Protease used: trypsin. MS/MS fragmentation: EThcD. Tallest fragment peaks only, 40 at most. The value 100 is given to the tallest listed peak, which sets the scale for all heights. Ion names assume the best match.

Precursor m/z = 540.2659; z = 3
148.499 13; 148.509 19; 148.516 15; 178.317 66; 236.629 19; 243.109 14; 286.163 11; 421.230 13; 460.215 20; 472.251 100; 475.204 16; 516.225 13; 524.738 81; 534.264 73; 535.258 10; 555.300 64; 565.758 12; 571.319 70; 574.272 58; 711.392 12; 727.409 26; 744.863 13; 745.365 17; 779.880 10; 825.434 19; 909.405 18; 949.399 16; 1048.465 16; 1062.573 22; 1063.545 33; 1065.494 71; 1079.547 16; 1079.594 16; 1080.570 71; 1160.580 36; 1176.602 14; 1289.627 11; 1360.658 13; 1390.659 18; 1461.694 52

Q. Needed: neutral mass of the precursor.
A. 1617.776 Da, found by subtracting 1.00728 from the m/z and multiplying the difference by 3.

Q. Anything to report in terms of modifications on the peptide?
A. None.

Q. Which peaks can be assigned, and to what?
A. 472.251 [y_4], 236.629 [y_4++], 571.319 [y_5 +V], 286.163 [y_5++], 727.409 [y_7 +GV], 421.230 [y_8++ +N], 1176.602 [y_11 +TYA], 555.300 [z_5], 711.392 [z_7 +GV], 825.434 [z_8 +N], 1160.580 [z_11 +TYA], 1289.627 [z_12 +E], 1360.658 [z_13 +A], 744.863 [z_14++ +Q], 243.109 [b_2 +NQ], 949.399 [b_9], 1048.465 [b_10 +V], 460.215 [c_4], 909.405 [c_8], 1065.494 [c_10 +GV], 1390.659 [c_13 +VPE], 1461.694 [c_14 +A], 534.264 [p-H2O+++], 745.365 [z_14++ isotope]

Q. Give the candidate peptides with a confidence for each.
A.
1. NQAETYANGVVPEAR | almost certain, 99%

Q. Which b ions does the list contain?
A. b2, b9 and b10.

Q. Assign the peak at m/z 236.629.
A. Identity of m/z 236.629: y_4++ - the last 4 residues (PEAR), charge 2+.

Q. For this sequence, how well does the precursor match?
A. The theoretical value, m/z 540.2655, yields a relative error of +0.7 ppm.

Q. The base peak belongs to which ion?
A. That peak, m/z 472.251, is y_4: the last 4 residues (PEAR), charge 1+.